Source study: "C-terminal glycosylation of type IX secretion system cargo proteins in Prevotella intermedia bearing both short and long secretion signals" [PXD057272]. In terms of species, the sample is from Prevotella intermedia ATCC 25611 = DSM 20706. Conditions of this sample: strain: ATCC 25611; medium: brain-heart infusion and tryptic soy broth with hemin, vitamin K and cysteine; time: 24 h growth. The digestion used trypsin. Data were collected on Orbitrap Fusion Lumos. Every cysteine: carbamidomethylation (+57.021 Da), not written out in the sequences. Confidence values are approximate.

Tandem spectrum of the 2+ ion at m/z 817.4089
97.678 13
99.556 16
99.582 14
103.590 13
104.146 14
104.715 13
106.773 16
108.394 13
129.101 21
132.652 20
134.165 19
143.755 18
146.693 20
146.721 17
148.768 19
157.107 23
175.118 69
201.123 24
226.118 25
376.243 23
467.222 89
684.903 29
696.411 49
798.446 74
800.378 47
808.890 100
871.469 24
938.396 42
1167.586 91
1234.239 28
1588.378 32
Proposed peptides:
1. RQLNALPQMDYER: high, 90%
PTMs: none; Monoisotopic mass: 1632.8042 Da; Precursor mass error: -0.6 ppm; Cleavages seen: 3 of 12; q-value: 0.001; Observed mass: 1632.803 Da; Order not shown by the fragments: R1-L6, P7-D10, Y11-E12
What each peak is: 157.107 = y1-H2O, 175.118 = y1, 226.118 = internal PQ, 467.222 = y3, 696.411 = b6, 808.890 = precursor-NH3 2+, 938.396 = y7, 1167.586 = b10